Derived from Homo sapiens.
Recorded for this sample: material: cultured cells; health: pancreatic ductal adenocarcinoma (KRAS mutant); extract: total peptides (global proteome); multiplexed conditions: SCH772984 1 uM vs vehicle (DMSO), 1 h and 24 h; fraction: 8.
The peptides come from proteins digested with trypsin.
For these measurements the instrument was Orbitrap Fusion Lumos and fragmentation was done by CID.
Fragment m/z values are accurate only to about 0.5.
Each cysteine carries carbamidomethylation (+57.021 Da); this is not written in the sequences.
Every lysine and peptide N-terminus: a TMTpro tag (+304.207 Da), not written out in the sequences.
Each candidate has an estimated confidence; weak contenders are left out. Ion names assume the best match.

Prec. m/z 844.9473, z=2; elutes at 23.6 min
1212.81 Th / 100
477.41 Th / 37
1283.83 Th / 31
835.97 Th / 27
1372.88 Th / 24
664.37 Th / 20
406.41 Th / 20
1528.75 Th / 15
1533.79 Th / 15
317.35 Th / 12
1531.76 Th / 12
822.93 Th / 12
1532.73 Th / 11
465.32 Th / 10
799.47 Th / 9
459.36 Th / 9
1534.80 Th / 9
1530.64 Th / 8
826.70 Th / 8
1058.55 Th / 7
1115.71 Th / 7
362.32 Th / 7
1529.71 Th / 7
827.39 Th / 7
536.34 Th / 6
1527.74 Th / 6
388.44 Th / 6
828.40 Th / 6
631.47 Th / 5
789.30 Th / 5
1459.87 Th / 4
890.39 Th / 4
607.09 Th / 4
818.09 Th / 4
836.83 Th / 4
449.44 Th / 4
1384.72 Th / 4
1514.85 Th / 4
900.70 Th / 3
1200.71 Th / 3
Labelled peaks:
mz,ion
317.35,y3
1058.55,y11
1115.71,y12
1212.81,y13
607.09,y13²⁺
1283.83,y14
406.41,b1
477.41,b2
631.47,b4
799.47,b6
900.70,b7
1200.71,b10
1372.88,b12
1514.85,b14
459.36,b2-H2O
449.44,a2
835.97,p-H2O²⁺
What it could be:
* TAPGPATTQAGDAAR [confident, 99%]
Modifications: only the fixed ones | Formula: C64[13C]7H118N20[15N]2O25 | Intensity explained: 62% | Protein: Synaptogyrin-3 (SYNGR3, O43761) | Neutral mass: 1687.880 Da | Order not shown by the fragments: P5-A6, T8-A10, G11-D12